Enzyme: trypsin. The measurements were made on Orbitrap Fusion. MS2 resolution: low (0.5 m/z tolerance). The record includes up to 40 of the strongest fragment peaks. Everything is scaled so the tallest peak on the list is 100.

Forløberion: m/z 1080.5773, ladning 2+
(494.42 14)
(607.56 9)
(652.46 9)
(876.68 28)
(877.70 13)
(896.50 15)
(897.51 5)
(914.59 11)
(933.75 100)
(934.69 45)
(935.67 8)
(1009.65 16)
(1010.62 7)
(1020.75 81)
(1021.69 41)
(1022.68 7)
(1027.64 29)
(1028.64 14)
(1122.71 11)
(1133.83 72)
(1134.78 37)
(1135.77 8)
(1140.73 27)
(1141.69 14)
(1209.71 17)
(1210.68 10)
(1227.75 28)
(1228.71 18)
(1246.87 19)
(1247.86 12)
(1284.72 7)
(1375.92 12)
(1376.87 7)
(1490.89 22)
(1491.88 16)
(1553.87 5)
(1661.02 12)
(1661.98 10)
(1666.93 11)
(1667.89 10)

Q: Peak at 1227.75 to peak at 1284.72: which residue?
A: gap=56.97; residue=glycine (G); residue mass=57.02

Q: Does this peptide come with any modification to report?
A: None.

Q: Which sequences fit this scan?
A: EAGIEGLDEILSGPTAITFVK
Posterior probability: 99%
Other candidates: nothing close

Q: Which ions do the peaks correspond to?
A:
y4	494.42
y5	607.56
y8	876.68
y9	933.75
y10	1020.75
y11	1133.83
y12	1246.87
y13	1375.92
y14	1490.89
y16	1661.02
b9	914.59
b10	1027.64
b11	1140.73
b12	1227.75
b13	1284.72
b16	1553.87
b17	1666.93
b7-H2O	652.46
b9-H2O	896.50
b10-H2O	1009.65
b11-H2O	1122.71
b12-H2O	1209.71
y8 isotope	877.70
y9 isotope	934.69
y10 isotope	1021.69
b10 isotope	1028.64
y11 isotope	1134.78
b11 isotope	1141.69
b12-H2O isotope	1210.68
b12 isotope	1228.71
y12 isotope	1247.86
y13 isotope	1376.87
y14 isotope	1491.88
y16 isotope	1661.98
b17 isotope	1667.89

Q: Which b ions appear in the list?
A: b9, b10, b11, b12, b13, b16 and b17.